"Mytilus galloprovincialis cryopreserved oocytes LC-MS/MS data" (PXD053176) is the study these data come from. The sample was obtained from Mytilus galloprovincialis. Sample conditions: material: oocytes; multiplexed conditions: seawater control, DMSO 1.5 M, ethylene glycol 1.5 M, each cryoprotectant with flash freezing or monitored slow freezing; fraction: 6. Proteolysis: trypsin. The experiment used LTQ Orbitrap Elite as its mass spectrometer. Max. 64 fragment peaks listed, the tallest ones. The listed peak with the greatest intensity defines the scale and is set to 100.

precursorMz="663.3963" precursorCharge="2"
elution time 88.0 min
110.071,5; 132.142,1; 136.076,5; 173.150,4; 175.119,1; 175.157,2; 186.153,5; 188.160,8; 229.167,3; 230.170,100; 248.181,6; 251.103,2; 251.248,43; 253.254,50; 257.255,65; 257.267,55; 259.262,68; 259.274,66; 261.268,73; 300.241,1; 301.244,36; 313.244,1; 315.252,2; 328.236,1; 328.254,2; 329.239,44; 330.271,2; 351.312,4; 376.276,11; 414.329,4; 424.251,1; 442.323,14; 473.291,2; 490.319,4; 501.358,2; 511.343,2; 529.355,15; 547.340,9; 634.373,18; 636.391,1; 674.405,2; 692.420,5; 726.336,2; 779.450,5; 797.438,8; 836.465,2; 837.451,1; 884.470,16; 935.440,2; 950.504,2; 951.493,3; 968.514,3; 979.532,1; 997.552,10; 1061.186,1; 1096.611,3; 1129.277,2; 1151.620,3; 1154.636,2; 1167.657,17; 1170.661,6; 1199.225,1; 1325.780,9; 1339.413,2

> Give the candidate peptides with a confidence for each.
(+229.16)-VISYSGNK(+229.16) (very strong, 99%)

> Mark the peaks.
- y1 +K(+229.16), 376.276
- y2 +N, 490.319
- y3 +G, 547.340
- y4 +S, 634.373
- y5 +Y, 797.438
- y6 +S, 884.470
- y7 +I, 997.552
- b1 +(+229.16)-V, 329.239
- b2 +I, 442.323
- b3 +S, 529.355
- b4 +Y, 692.420
- b5 +S, 779.450
- b6 +G, 836.465
- y2-NH3, 473.291
- b3-H2O, 511.343
- b4-H2O, 674.405
- a1, 301.244
- a2, 414.329
- a3, 501.358
- precursor, 1325.780
- Y immonium, 136.076
- whole tag, 230.170